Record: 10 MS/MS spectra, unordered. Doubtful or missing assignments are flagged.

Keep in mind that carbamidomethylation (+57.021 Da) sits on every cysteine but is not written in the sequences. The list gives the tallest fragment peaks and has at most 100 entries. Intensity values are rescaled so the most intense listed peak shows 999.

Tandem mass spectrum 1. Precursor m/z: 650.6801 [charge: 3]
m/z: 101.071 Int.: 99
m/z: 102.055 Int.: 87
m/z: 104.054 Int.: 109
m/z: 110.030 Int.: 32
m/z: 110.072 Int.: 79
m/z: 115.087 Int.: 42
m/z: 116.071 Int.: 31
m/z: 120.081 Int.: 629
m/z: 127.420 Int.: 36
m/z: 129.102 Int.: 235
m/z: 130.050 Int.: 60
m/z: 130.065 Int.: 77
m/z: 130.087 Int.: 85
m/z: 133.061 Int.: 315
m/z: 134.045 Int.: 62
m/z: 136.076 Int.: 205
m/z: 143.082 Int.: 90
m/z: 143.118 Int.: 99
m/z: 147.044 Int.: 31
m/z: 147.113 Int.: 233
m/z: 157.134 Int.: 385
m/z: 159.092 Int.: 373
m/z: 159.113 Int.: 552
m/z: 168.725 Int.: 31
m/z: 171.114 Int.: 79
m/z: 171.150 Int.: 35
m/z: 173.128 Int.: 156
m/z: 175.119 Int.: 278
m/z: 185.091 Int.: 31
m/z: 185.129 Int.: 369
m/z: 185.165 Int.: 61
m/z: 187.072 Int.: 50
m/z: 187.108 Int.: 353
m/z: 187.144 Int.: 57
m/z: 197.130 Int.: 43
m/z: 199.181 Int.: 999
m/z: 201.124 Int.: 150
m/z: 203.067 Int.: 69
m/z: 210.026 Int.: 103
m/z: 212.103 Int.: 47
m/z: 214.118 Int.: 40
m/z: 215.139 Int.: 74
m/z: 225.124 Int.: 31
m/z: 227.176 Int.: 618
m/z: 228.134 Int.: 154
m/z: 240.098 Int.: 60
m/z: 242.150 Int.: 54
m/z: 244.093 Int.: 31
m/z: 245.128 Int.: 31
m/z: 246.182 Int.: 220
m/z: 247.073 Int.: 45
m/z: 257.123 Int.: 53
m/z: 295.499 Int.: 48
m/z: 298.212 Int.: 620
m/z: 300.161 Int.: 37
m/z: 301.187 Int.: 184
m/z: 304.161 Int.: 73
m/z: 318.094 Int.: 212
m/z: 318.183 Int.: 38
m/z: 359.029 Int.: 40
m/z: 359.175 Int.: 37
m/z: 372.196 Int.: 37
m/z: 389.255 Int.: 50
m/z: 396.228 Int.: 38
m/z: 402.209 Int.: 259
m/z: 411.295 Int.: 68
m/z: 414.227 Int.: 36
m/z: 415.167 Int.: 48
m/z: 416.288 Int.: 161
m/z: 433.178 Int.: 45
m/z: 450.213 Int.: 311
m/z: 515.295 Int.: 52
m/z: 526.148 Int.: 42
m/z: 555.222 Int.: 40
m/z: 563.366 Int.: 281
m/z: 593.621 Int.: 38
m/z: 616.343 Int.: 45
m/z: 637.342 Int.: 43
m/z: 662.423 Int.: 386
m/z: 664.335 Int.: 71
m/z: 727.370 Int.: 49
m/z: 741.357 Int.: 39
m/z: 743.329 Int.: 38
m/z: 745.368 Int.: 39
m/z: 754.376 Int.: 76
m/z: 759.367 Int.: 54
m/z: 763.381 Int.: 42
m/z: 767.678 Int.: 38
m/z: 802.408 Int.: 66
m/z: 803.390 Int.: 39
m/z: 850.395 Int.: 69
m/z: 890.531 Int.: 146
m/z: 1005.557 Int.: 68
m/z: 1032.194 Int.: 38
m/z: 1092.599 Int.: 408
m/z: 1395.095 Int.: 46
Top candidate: SVMDVGGLVSDDIVFGIVK (99%)
Fragment matches: 120.081 [Imm-F], 159.113 [a2], 1092.599 [y10], 662.423 [y6], 187.108 [b2], 563.366 [y5], 129.102 [y1-H2O], 147.113 [y1], 246.182 [y2], 318.094 [int. SDD], 416.288 [y4], 228.134 [int. GGL], 890.531 [y8], 104.054 [Imm-M], 130.087 [y1-NH3], 1005.557 [y9], 759.367 [b8], 415.167 [b4-H2O], 433.178 [b4], 214.118 [int. VGG], 741.357 [b8-H2O], 318.183 [int. FGI]

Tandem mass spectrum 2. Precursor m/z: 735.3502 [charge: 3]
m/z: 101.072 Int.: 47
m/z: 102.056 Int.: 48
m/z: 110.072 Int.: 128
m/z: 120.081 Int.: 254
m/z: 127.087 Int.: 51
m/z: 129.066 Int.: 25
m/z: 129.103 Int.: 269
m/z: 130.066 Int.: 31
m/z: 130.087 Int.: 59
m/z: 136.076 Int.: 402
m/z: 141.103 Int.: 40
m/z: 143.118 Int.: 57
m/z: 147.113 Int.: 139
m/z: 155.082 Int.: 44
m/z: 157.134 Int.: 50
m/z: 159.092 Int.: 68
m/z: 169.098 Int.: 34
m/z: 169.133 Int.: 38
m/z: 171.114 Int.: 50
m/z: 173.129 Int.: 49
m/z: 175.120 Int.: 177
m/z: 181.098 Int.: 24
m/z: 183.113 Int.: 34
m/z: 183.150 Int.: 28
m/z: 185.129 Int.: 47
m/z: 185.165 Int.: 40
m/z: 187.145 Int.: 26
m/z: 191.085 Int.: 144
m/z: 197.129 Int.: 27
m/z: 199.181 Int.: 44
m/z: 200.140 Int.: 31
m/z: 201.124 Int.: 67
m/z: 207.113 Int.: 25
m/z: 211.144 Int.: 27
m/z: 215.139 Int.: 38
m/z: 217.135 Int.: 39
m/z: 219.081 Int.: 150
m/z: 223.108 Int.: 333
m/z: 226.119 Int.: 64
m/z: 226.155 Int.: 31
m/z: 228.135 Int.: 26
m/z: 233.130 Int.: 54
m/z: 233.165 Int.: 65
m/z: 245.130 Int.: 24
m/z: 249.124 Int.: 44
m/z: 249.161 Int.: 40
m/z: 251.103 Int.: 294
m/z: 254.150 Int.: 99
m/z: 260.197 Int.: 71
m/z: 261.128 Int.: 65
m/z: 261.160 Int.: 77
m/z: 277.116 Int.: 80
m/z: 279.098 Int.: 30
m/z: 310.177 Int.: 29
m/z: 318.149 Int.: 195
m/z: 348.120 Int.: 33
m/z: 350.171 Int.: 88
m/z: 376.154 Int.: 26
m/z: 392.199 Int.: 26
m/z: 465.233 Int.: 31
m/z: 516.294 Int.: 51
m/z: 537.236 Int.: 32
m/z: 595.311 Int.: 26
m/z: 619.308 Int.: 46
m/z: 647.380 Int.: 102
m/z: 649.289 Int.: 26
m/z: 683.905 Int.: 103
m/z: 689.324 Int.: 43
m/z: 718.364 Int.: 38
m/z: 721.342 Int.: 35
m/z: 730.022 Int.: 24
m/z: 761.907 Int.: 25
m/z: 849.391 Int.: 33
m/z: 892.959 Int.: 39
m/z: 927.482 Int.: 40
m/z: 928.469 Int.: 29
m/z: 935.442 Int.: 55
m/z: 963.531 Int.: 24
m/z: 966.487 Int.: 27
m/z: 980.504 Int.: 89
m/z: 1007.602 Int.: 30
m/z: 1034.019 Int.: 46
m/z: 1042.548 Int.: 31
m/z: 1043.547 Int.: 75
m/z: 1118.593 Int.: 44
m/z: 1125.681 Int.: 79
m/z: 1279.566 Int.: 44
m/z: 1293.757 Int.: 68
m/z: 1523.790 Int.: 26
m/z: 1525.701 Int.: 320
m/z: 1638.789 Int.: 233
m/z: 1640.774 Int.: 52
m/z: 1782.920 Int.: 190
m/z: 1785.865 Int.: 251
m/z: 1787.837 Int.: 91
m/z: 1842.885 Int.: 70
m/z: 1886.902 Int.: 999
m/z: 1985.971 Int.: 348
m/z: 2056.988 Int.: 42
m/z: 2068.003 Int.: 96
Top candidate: M[Oxidation]AVTFIGNNTCIQEMFRR (90%)
Fragment matches: 1886.902 [y15], 1985.971 [y16], 1525.701 [y12], 120.081 [Imm-F], 1785.865 [y14], 1638.789 [y13], 318.149 [b3], 175.120 [y1], 219.081 [b2], 191.085 [a2], 254.150 [b3-CH4SO], 935.442 [y15-NH3++], 102.056 [Imm-E], 101.072 [Imm-Q], 155.082 [b2-CH4SO], 2056.988 [y17], 718.364 [b7-H2O], 721.342 [y5-NH3]

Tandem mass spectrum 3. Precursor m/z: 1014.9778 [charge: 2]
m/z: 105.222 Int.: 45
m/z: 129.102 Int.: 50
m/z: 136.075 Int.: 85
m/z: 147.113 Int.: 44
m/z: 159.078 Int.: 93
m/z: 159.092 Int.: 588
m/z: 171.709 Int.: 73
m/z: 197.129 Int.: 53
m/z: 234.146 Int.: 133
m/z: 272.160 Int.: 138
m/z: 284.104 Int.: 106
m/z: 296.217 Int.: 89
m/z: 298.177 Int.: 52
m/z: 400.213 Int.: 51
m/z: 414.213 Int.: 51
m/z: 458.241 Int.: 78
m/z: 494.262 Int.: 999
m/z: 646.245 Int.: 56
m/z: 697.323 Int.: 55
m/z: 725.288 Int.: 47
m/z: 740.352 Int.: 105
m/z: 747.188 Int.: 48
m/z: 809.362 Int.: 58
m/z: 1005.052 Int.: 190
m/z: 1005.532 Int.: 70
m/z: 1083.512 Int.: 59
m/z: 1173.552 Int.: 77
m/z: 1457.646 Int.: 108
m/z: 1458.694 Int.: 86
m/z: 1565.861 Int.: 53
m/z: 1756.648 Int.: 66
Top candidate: SAIWNGPM[Oxidation]GVFEMVPYSK (50%) or SAIWNGPMGVFEM[Oxidation]VPYSK (40%)
The fragments leave the site open.
Fragment matches (first sequence): 494.262 [y4], 159.092 [Imm-W], 272.160 [b3], 234.146 [y2], 159.078 [b2], 136.075 [Imm-Y], 458.241 [b4], 197.129 [int. VP], 414.213 [int. IWN], 129.102 [y1-H2O], 147.113 [y1]

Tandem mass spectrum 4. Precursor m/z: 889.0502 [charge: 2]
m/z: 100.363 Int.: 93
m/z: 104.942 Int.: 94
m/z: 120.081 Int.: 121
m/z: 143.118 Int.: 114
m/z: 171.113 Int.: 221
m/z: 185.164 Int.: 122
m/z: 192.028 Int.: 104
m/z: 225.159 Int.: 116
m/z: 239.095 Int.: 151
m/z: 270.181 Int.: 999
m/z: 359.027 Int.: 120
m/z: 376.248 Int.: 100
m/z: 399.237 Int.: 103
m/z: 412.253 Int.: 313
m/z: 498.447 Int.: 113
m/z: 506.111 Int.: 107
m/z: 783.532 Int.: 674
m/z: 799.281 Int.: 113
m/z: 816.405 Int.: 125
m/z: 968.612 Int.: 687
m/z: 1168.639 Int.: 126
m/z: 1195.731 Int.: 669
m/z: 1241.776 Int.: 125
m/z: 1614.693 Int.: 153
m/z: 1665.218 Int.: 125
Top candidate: VAVLGAAGGIGQPLSLILK (90%)
Fragment matches: 270.181 [b3], 968.612 [y9], 783.532 [y7], 1195.731 [y12], 171.113 [b2], 143.118 [a2]

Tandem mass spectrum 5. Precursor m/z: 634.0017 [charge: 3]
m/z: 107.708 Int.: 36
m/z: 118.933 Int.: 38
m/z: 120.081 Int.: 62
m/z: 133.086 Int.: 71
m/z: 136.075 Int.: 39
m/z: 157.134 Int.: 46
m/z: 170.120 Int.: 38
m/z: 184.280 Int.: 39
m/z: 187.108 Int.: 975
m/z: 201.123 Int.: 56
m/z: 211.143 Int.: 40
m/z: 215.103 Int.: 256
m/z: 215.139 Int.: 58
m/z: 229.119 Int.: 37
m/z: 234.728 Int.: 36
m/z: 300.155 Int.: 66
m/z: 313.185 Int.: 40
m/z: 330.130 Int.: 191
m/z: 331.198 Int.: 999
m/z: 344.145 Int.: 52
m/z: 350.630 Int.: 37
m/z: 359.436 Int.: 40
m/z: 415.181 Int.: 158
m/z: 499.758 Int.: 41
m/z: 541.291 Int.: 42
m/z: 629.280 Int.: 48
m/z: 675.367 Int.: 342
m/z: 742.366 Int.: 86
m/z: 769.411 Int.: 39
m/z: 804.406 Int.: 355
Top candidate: DVDIDALVAAIEGTSVPSK (90%)
Fragment matches: 331.198 [y3], 187.108 [a2], 804.406 [y8], 675.367 [y7], 215.103 [b2], 330.130 [b3], 415.181 [int. DIDA], 742.366 [b7], 300.155 [int. IDA], 201.123 [int. DI-CO], 344.145 [int. DID], 629.280 [b6], 313.185 [y3-H2O], 229.119 [int. DI]

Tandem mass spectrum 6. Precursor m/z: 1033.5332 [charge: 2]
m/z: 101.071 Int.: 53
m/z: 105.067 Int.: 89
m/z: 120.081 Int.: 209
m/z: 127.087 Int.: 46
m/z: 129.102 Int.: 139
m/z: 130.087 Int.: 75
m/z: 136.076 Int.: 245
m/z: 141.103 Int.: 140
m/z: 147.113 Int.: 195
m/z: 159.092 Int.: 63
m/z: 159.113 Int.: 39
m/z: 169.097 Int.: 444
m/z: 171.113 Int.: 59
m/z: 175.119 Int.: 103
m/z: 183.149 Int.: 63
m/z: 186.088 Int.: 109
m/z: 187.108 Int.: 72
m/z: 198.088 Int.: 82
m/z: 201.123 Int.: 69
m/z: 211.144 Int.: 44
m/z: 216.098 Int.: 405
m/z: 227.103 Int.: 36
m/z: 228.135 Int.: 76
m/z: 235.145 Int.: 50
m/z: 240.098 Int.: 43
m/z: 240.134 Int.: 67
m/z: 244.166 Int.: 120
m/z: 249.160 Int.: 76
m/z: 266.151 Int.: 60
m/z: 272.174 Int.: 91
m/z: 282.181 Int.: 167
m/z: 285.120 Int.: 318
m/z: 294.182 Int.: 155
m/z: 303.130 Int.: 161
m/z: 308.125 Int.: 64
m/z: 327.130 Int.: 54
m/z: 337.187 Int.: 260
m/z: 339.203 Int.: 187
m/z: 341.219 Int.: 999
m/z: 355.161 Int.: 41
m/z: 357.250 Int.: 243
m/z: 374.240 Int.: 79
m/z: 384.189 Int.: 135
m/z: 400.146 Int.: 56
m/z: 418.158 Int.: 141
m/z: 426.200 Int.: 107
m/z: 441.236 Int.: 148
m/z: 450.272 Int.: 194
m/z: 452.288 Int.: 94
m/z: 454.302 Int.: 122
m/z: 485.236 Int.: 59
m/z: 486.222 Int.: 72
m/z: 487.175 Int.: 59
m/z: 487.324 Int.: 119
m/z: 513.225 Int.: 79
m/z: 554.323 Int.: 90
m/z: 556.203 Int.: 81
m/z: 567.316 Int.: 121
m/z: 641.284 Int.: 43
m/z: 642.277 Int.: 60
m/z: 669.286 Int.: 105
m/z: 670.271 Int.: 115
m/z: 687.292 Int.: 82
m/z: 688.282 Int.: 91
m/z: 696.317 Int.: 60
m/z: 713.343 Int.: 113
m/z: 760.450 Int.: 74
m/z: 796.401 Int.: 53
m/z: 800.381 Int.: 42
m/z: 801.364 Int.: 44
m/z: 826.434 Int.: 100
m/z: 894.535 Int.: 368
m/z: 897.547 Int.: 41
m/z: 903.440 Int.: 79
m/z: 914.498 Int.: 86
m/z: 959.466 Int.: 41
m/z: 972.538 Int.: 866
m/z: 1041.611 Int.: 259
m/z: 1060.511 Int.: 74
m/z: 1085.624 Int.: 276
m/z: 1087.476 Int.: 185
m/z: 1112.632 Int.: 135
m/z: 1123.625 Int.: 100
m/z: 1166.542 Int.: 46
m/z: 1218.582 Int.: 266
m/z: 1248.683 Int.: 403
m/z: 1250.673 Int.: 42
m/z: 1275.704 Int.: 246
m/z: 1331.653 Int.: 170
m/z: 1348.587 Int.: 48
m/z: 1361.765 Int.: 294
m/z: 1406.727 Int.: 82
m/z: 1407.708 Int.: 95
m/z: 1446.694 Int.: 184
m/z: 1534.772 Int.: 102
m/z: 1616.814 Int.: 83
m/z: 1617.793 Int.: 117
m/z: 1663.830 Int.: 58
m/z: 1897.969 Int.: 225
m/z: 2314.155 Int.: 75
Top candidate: PAPAIGIDLGTTYSCVGVFK (99%)
Fragment matches: 169.097 [b2], 1218.582 [y11], 337.187 [b4], 136.076 [Imm-Y], 1897.969 [y18], 120.081 [Imm-F], 147.113 [y1], 450.272 [b5], 339.203 [int. PAIG], 1446.694 [y13], 282.181 [int. PAI], 294.182 [y2], 141.103 [a2], 129.102 [y1-H2O], 567.316 [int. PAIGID], 452.288 [int. PAIGI], 1616.814 [b16], 130.087 [y1-NH3], 1060.511 [y9], 240.134 [int. APA], 266.151 [b3], 796.401 [y7], 959.466 [y8]

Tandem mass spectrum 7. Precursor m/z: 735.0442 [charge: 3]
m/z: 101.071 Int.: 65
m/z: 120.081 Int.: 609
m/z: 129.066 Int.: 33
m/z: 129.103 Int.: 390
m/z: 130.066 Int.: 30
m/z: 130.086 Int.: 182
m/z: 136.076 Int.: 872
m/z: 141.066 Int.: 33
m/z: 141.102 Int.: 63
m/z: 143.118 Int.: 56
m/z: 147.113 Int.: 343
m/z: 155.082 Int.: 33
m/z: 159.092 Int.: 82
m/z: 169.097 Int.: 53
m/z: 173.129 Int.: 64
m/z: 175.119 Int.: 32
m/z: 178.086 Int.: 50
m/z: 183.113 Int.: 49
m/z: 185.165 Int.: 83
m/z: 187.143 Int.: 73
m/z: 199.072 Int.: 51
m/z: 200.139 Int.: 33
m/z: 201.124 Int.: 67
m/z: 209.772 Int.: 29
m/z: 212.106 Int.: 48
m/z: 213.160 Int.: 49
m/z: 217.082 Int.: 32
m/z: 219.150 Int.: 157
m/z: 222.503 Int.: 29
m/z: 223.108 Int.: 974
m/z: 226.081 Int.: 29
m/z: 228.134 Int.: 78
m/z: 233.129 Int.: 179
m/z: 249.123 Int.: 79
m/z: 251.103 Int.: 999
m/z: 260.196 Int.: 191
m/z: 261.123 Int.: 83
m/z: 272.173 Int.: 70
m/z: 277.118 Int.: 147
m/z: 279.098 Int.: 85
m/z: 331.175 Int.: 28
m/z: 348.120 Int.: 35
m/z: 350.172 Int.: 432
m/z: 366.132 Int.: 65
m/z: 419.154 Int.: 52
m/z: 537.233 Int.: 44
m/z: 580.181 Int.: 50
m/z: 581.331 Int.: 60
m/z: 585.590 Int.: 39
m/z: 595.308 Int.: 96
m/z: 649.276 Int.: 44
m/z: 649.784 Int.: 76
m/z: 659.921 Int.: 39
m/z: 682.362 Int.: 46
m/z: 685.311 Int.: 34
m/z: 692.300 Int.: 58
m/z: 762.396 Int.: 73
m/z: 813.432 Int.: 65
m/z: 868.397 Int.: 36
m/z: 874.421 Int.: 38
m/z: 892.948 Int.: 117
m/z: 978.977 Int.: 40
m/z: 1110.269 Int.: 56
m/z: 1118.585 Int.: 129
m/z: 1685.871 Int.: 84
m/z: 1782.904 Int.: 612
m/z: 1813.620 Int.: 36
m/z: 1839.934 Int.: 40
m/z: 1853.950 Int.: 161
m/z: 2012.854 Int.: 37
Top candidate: SYVAPYFEKSEDETALILK (90%)
Fragment matches: 251.103 [b2], 223.108 [a2], 136.076 [Imm-Y], 1782.904 [y15], 120.081 [Imm-F], 350.172 [b3], 129.103 [y1-H2O], 147.113 [y1], 260.196 [y2], 130.086 [y1-NH3], 233.129 [int. PY-CO], 1853.950 [y16], 277.118 [int. FE], 1118.585 [y10], 1685.871 [y14], 261.123 [int. PY], 249.123 [int. FE-CO], 187.143 [y3++], 141.102 [int. AP-CO], 169.097 [int. AP], 199.072 [int. SE-H2O], 537.233 [int. PYFE], 217.082 [int. SE]

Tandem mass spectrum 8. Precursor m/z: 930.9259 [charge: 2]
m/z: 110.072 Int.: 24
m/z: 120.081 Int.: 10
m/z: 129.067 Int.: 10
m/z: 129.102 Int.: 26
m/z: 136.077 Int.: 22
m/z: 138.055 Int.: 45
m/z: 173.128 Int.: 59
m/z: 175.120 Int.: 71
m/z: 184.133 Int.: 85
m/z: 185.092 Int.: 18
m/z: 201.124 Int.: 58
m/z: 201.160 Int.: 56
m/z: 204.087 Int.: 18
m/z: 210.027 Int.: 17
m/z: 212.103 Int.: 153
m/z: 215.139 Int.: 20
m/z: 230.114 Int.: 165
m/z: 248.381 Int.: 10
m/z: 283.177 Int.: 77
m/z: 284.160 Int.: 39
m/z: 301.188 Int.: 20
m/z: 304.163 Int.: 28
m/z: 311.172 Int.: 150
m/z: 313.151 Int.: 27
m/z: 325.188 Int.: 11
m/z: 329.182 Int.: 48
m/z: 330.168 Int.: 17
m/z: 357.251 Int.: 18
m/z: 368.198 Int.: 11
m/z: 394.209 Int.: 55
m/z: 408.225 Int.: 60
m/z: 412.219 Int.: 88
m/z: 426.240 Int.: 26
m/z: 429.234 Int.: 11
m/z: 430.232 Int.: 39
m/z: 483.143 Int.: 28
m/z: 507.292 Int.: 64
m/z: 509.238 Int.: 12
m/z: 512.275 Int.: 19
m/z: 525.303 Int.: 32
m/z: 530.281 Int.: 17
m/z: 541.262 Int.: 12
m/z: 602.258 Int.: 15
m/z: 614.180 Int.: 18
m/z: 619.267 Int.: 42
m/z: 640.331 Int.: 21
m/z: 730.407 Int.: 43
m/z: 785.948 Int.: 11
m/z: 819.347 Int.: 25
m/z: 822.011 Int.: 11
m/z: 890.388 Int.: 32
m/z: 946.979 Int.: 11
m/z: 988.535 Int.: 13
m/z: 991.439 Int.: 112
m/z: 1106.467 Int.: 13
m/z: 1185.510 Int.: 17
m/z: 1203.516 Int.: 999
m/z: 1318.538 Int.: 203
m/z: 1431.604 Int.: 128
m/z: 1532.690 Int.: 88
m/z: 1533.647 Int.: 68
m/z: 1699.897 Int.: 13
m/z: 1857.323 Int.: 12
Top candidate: GATVTLDPDTAEAGEEER (99%)
Fragment matches: 1203.516 [y11], 1318.538 [y12], 230.114 [b3], 212.103 [b3-H2O], 311.172 [b4-H2O], 1431.604 [y13], 991.439 [y9], 412.219 [b5-H2O], 1532.690 [y14], 175.120 [y1], 173.128 [int. TV-CO], 201.124 [int. TV], 329.182 [b4], 619.267 [y5], 430.232 [b5], 525.303 [b6-H2O], 890.388 [y8], 304.163 [y2], 819.347 [y7], 640.331 [b7-H2O], 301.188 [a4], 215.139 [int. TL], 1185.510 [y11-H2O], 330.168 [int. TLD], 602.258 [y11++], 1106.467 [y10], 429.234 [int. VTLD], 129.067 [b2]

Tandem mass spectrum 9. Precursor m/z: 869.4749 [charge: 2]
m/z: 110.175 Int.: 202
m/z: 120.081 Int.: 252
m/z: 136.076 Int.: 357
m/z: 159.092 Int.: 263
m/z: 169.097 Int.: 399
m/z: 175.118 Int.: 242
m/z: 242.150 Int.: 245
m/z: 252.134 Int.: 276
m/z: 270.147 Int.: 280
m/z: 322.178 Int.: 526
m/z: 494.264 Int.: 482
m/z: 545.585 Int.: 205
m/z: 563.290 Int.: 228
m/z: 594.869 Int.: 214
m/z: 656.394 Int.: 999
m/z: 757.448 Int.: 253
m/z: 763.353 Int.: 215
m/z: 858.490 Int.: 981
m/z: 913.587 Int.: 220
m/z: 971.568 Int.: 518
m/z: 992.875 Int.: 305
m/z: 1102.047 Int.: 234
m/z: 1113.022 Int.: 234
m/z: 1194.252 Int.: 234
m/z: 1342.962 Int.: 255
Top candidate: [Gln->pyro-Glu]-QLPATSWLTTPIDIAK (90%)
Fragment matches: 656.394 [y6], 858.490 [y8], 322.178 [b3], 971.568 [y9], 494.264 [b5], 169.097 [int. PA], 270.147 [int. PAT], 252.134 [int. PAT-H2O], 159.092 [Imm-W], 757.448 [y7], 563.290 [b6-H2O]

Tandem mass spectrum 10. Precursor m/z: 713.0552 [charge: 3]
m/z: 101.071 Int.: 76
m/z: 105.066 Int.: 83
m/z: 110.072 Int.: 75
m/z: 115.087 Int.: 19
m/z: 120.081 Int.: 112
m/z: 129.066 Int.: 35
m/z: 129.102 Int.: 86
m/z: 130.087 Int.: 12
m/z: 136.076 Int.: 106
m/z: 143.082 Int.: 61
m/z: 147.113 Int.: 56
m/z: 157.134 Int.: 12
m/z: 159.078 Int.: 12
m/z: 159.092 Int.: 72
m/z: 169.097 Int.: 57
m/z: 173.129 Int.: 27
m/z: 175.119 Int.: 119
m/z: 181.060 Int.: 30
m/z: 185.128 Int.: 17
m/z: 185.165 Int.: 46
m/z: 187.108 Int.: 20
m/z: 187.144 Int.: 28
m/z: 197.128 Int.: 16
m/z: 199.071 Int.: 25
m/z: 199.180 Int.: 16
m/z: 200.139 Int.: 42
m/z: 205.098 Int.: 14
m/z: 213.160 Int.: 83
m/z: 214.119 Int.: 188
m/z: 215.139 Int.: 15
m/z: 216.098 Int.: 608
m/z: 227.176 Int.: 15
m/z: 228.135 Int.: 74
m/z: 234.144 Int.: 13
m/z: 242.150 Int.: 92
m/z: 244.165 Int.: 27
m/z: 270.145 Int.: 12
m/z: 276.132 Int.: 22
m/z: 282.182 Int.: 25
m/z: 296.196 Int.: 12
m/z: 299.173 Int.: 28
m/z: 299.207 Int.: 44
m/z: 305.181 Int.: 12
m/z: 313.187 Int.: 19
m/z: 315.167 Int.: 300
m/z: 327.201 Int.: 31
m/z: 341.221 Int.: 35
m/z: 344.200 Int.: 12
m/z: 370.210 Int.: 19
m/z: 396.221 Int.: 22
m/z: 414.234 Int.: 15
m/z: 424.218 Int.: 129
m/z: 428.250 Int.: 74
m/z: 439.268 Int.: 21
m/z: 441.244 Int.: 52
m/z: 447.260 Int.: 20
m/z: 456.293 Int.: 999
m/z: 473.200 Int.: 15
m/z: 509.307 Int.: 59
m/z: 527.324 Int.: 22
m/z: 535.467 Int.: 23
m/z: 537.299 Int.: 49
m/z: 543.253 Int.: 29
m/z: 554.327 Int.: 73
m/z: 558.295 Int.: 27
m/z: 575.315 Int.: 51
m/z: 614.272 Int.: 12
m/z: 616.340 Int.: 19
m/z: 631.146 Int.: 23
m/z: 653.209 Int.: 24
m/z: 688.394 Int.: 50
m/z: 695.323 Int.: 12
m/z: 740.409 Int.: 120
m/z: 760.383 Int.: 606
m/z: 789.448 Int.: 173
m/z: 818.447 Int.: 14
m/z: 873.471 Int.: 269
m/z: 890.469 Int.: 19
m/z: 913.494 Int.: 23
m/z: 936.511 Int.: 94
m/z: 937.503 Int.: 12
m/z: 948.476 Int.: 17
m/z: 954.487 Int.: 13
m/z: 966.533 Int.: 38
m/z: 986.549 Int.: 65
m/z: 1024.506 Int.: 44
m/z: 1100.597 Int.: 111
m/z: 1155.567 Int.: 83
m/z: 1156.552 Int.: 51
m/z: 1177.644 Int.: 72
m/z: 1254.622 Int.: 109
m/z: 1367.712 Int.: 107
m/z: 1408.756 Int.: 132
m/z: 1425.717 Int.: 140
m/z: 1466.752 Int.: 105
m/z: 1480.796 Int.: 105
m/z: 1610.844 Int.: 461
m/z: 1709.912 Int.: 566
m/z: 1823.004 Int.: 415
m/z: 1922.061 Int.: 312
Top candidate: SQVIVMAATNRPNAIDPALR (90%)
Fragment matches: 456.293 [y4], 216.098 [b2], 1709.912 [y16], 1610.844 [y15], 1823.004 [y17], 1922.061 [y18], 315.167 [b3], 1408.756 [y13], 740.409 [y14++], 175.119 [y1], 213.160 [int. VI], 101.071 [Imm-Q], 228.135 [int. QV], 428.250 [b4], 143.082 [int. AA], 509.307 [b5-H2O], 169.097 [int. PA], 185.165 [int. VI-CO], 200.139 [int. QV-CO], 966.533 [y9], 341.221 [int. QVI], 299.173 [int. NAI], 282.182 [int. PAL], 199.071 [b2-NH3], 527.324 [b5], 439.268 [y4-NH3], 115.087 [int. AA-CO], 185.128 [int. AI], 157.134 [int. AI-CO], 344.200 [int. IVM]

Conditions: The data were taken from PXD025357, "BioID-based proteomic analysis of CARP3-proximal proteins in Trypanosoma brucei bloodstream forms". The sample was prepared from Trypanosoma brucei. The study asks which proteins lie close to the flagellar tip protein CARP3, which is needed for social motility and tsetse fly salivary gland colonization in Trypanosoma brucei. BioID streptavidin enrichment; short SDS-PAGE single band, reduction, alkylation, in-gel trypsin digest; nanoLC C18 108 min gradient on Q Exactive, positive mode, top-12 data-dependent HCD. Digestion protease: trypsin. The mass spectrometer used for acquisition was Q Exactive. The software merged each recognised isotope cluster into one peak at charge 1.